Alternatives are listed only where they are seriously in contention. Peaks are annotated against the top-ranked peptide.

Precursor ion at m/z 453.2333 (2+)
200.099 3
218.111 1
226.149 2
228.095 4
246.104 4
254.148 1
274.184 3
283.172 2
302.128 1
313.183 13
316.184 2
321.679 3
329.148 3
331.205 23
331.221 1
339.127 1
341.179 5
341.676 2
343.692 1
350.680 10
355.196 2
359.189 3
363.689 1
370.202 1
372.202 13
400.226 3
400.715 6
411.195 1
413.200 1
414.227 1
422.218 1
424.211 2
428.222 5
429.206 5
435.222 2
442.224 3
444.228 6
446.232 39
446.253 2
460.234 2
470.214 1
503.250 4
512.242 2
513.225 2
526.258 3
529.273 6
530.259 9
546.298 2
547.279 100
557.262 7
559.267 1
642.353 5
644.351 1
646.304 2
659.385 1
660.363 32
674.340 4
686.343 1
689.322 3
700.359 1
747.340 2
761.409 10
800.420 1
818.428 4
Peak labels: 446.232 y4; 547.279 y5; 660.363 y6; 761.409 y7; 246.104 b2; 359.189 b3; 460.234 b4; 428.222 y4-H2O; 429.206 y4-NH3; 529.273 y5-H2O; 642.353 y6-H2O; 321.679 y6-H2O(2+); 372.202 y7-H2O(2+); 228.095 b2-H2O; 341.179 b3-H2O; 442.224 b4-H2O; 218.111 a2; 444.228 precursor-H2O(2+); 316.184 internal TLT
Proposed peptide: [Carbamidomethyl]-STLTGVDR (likely, 65%)
Precursor neutral mass: 904.452 Da

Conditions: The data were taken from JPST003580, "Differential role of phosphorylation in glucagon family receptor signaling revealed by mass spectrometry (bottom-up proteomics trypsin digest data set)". Source species: Homo sapiens. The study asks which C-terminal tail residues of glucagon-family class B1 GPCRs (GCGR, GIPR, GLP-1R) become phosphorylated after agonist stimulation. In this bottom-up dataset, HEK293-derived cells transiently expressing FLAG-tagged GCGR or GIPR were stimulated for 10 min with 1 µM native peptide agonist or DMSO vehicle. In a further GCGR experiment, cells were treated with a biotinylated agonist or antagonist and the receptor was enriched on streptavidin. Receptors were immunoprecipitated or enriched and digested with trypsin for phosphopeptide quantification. The protease used was trypsin.